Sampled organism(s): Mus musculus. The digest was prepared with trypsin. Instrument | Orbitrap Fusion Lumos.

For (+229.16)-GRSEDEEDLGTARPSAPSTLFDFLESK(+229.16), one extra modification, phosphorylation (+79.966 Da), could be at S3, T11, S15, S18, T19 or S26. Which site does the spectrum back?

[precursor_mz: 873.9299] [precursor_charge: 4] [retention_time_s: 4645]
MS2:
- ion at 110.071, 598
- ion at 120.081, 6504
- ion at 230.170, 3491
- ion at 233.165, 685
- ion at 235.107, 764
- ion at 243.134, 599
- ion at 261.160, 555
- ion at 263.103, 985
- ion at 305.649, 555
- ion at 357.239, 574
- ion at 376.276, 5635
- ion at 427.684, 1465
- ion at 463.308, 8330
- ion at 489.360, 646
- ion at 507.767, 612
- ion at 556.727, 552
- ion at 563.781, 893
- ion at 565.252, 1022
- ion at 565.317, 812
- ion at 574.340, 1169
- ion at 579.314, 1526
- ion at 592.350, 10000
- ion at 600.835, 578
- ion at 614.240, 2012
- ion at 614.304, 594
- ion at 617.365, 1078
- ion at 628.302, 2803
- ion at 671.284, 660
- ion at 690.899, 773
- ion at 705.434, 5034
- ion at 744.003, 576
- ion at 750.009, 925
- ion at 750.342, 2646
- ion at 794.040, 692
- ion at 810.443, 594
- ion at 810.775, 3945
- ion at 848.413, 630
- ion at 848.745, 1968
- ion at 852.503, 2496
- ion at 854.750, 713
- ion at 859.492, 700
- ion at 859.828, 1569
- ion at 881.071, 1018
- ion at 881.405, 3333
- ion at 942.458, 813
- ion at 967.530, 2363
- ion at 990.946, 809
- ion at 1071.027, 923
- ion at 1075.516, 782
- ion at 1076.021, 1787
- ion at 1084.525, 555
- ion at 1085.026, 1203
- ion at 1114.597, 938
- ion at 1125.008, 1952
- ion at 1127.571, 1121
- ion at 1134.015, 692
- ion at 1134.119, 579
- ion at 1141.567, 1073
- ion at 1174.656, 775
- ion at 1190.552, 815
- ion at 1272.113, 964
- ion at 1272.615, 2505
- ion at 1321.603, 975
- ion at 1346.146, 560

Evidence: b3^2 at 305.649, b5^2 at 427.684 and b8^2 at 614.240. Fits S3. Does not fit T11. When tested against b3^2 at 305.649, b5^2 at 427.684 and b8^2 at 614.240, the placement at S3 holds and the placement at S15 does not. The evidence from b5^2 at 427.684, b8^2 at 614.240 and b16^2 at 990.946 fits S3 and not S18. The modification lies on S3, hence (+229.16)-GRS(+79.97)EDEEDLGTARPSAPSTLFDFLESK(+229.16).

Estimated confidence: 99%
Labelled peaks: y3 at 592.35, y2 at 463.31, imm F at 120.08, y1 at 376.28, y4 at 705.43, tag ion at 230.17, b22-H3PO4^2+i at 1272.62, y5 at 852.50, y6 at 967.53, b8^2 at 614.24, b19-NH3^2 at 1125.01, b5^2 at 427.68, b19-H3PO4^2+i at 1085.03, y3-H2O at 574.34, b8-H3PO4^2 at 565.25, b22^3 at 881.07, internal FD at 263.10, b22-H3PO4^2 at 1272.11, y7 at 1114.60, b16^2 at 990.95, internal FD-CO at 235.11, internal LF-CO at 233.17, internal LE at 243.13, internal LF at 261.16, b19-H3PO4^2 at 1084.53, b3^2 at 305.65, b7^2 at 556.73